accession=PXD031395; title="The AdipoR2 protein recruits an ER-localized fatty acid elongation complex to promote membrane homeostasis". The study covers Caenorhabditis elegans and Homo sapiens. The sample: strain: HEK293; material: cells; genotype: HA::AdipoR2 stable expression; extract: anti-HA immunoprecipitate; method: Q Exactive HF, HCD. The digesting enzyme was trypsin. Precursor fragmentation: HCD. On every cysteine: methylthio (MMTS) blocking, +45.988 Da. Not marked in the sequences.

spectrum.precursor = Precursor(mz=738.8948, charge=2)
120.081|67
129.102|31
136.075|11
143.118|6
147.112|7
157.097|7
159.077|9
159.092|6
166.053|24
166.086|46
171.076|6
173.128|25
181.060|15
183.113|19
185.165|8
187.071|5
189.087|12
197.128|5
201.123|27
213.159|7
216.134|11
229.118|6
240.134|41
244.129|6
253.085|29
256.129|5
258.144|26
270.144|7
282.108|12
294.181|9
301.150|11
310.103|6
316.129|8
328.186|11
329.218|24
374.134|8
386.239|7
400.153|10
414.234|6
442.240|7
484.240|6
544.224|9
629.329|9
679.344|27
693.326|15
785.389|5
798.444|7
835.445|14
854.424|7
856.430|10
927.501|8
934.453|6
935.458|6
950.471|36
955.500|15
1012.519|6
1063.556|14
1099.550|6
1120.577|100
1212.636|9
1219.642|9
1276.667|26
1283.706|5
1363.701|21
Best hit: ISGVGIDRPPYGVF
Estimated probability: 99%
PTMs: none
Formula: C69H105N17O19
Calculated mass: 1475.7773 Da
Precursor error: -1.5 ppm
Intensity explained: 63%
Cleavages seen: 10 of 13
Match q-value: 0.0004
Protein: Desmoglein-4 (DSG4, Q86SJ6)
Protein positions: 87-100
Protein's organism: Homo sapiens
Observed mass: 1475.775 Da
Peptide ends: one end was not made by the enzyme
Assigned peaks:
imm F 120.081
internal GV-CO 129.102
imm Y 136.075
internal GV 157.097
y1 166.086
a2 173.128
b2-H2O 183.113
b2 201.123
internal ID 229.118
b3-H2O 240.134
internal SGV 244.129
b3 258.144
internal SGVG 301.150
a5 386.239
b5 414.234
internal GIDR 442.240
y6 679.344
b8 798.444
y7 835.445
y8 950.471
y9 1063.556
y10 1120.577
b12 1212.636
y11 1219.642
y12 1276.667
y13 1363.701